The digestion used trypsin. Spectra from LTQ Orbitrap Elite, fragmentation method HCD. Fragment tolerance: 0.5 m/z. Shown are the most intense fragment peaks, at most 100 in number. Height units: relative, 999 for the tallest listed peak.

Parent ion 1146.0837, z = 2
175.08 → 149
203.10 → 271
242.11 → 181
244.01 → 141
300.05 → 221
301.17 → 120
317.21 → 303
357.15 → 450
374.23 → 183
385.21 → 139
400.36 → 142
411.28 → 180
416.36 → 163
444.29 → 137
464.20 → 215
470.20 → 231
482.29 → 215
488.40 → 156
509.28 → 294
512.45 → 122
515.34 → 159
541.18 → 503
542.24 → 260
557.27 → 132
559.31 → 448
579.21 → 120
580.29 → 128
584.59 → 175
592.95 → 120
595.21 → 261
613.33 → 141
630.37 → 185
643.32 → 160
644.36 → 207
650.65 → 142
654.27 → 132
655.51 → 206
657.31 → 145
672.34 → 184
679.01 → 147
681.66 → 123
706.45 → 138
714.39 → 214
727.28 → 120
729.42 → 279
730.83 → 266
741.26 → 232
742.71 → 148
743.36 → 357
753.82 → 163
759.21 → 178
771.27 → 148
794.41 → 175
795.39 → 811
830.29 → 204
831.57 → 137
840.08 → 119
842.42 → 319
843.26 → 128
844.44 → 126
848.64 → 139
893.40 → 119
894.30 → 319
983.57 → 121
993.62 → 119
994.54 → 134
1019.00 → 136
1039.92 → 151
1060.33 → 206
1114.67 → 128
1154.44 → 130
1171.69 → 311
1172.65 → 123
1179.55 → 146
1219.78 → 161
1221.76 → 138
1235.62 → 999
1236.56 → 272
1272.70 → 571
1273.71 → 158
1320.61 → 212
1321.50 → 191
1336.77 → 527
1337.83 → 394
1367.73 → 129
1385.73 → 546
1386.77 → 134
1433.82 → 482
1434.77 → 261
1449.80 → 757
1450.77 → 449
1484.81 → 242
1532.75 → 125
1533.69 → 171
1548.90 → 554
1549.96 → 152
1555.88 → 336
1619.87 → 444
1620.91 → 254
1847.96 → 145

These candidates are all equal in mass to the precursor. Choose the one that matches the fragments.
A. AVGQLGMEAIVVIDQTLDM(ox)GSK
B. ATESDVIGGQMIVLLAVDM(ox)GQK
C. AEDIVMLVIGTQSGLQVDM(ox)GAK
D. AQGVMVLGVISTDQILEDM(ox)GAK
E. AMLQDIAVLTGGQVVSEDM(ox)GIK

Which one? E, AMLQDIAVLTGGQVVSEDM(ox)GIK. Matched b and y fragment ions: 4 for A, 3 for B, 1 for C, 1 for D and 18 for E.

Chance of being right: 0.99
Peak annotations: 175.08: a2 | 203.10: b2 | 317.21: y3 | 416.36: a4 | 444.29: b4 | 464.20: y4 | 541.18: b5-H2O | 559.31: b5 | 579.21: y5 | 644.36: a6 | 654.27: b6-H2O | 672.34: b6 | 743.36: b7 | 795.39: y7 | 842.42: b8 | 843.26: b8 M+1 | 894.30: y8 | 993.62: y9 | 1235.62: y12 | 1236.56: y12 M+1 | 1336.77: y13 | 1337.83: y13 M+1 | 1449.80: y14 | 1450.77: y14 M+1 | 1548.90: y15 | 1549.96: y15 M+1 | 1619.87: y16 | 1620.91: y16 M+1 | 1847.96: y18